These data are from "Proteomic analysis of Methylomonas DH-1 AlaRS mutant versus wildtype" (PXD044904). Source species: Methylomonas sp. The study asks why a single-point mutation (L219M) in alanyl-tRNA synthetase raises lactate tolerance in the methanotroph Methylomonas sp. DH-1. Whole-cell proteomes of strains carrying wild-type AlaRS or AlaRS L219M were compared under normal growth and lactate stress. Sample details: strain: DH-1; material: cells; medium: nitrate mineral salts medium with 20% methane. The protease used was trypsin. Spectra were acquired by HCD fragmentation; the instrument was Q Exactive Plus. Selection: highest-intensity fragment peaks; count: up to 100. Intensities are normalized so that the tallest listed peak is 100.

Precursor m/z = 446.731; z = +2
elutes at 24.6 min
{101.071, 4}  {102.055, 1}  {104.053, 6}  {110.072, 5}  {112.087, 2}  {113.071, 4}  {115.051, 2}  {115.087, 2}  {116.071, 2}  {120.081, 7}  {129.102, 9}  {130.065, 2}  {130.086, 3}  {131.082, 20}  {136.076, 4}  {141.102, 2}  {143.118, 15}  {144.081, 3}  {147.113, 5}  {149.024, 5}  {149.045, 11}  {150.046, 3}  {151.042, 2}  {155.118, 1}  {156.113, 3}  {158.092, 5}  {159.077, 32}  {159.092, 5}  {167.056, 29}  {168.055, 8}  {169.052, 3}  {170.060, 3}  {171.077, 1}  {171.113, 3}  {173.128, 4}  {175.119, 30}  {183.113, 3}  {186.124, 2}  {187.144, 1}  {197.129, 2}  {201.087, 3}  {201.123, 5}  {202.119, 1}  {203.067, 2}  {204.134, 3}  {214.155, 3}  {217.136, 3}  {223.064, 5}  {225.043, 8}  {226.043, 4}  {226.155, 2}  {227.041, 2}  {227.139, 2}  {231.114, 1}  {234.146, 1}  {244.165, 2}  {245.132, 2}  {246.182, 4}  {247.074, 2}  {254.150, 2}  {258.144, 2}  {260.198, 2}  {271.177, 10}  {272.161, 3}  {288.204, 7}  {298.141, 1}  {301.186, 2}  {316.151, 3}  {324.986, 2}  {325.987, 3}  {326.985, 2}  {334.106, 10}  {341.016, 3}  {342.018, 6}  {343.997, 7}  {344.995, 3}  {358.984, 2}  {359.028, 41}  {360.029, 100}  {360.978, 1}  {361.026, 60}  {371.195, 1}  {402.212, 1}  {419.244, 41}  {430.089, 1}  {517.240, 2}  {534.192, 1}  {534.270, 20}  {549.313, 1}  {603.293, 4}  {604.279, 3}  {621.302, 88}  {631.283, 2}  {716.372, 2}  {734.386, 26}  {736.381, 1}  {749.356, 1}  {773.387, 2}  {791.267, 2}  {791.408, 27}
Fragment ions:
* 147.113 = y1
* 204.134 = y2
* 534.270 = y5
* 621.302 = y6
* 734.386 = y7
* 791.408 = y8
* 159.077 = b2
* 272.161 = b3
* 129.102 = y1-H2O
* 130.086 = y1-NH3
* 186.124 = y2-H2O
* 258.144 = y3-NH3
* 517.240 = y5-NH3
* 603.293 = y6-H2O
* 604.279 = y6-NH3
* 716.372 = y7-H2O
* 254.150 = b3-H2O
* 131.082 = a2
* 244.165 = a3
* 104.053 = imm M
Likeliest peptide: TGISM[+57.0215]AAGK
Confidence in the match: 0.70
Neutral mass: 891.447 Da